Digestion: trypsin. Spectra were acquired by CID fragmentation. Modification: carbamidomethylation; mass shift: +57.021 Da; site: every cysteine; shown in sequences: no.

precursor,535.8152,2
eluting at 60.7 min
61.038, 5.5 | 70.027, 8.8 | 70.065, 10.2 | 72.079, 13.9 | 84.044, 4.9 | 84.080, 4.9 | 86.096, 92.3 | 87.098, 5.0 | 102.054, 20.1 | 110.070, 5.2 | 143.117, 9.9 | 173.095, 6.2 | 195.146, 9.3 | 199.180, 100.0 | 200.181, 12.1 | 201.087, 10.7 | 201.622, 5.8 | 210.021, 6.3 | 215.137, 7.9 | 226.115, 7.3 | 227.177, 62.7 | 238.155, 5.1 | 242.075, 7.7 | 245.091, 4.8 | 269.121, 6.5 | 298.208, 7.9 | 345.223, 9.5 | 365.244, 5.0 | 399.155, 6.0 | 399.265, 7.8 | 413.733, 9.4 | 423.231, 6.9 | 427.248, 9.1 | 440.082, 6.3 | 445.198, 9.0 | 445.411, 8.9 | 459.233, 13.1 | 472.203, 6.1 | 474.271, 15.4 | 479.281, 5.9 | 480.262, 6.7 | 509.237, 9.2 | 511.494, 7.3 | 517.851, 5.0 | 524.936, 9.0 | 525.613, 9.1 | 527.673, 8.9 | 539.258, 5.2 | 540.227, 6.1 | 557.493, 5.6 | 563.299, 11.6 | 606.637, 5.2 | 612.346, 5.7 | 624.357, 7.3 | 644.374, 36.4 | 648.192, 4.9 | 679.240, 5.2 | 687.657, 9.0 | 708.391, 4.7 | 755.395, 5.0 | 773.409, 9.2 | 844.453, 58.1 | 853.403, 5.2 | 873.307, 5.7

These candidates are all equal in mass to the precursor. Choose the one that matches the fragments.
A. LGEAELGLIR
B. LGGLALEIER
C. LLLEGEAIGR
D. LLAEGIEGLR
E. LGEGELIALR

Answer: D
Matched b and y ions: 1 for A, 1 for B, 4 for C, 9 for D and 1 for E.

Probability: 99%
Ion assignments:
- 345.22: y3
- 474.27: y4
- 644.37: y6
- 773.41: y7
- 844.45: y8
- 479.28: y9++
- 227.18: b2
- 298.21: b3
- 427.25: b4
- 755.40: y7-H2O
- 413.73: y8-H2O++
- 708.39: b7-H2O
- 199.18: a2
- 201.09: internal-AE
- 84.04: immonium E-H2O
- 86.10: immonium L/I
- 102.05: immonium E
- 87.10: immonium L/I isotope
- 200.18: a2 isotope